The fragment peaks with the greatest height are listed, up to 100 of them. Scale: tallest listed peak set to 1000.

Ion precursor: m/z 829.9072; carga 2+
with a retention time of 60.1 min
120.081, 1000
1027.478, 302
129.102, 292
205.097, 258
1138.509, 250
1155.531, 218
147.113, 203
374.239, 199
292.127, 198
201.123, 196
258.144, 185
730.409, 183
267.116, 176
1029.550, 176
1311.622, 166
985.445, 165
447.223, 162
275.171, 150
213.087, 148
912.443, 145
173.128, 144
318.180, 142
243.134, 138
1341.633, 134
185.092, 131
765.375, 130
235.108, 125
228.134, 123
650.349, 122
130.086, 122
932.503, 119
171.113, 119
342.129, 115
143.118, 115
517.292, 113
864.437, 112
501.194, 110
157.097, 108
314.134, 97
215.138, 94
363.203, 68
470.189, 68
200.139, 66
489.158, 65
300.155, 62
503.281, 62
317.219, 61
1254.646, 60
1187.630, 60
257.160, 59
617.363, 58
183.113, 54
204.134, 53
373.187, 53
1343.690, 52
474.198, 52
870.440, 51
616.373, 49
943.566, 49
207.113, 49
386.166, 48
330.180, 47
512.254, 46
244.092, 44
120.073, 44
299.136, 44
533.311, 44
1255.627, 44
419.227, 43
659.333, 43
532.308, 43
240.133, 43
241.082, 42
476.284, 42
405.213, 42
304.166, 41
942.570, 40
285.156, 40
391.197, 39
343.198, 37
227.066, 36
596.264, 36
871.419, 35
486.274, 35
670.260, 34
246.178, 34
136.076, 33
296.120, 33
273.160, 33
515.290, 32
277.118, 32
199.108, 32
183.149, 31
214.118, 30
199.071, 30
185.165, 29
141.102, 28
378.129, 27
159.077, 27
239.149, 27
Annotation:
| m/z | ion |
|---|---|
| 147.113 | y1+ +K |
| 275.171 | y2+ +Q |
| 374.239 | y3+ +V |
| 503.281 | y4+ +E |
| 650.349 | y5+ +F |
| 765.375 | y6+ +D |
| 912.443 | y7+ +F |
| 1027.478 | y8+ +D |
| 1155.531 | y9+ +Q |
| 1311.622 | y11+ +GV |
| 201.123 | b2+ +LS |
| 405.213 | b4+ +FG |
| 129.102 | y1-H2O+ |
| 130.086 | y1-NH3+ |
| 257.160 | y2-H2O+ |
| 258.144 | y2-NH3+ |
| 183.113 | b2-H2O+ |
| 330.180 | b3-H2O+ |
| 486.274 | b5-H2O+ |
| 1138.509 | b10-H2O+ |
| 173.128 | a2+ |
| 285.156 | int(GVQ) |
| 292.127 | int(SFG) |
| 304.166 | int(FGV) |
| 378.129 | int(DFD) |
| 391.197 | int(SFGV) |
| 120.081 | imm(F) |
Best hit: LSFGVQDFDFEVQK
Match confidence: confident
Elemental formula: C77H111N17O24; Calculated monoisotopic mass: 1657.7988 Da; Precursor mass error: +0.6 ppm; Matched intensity: 45%; Species: Helicobacter pylori; Precursor neutral mass: 1657.800 Da

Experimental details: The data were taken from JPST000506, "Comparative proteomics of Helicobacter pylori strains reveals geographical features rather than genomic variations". Sample conditions: organism: Helicobacter pylori. Digestion protease: trypsin.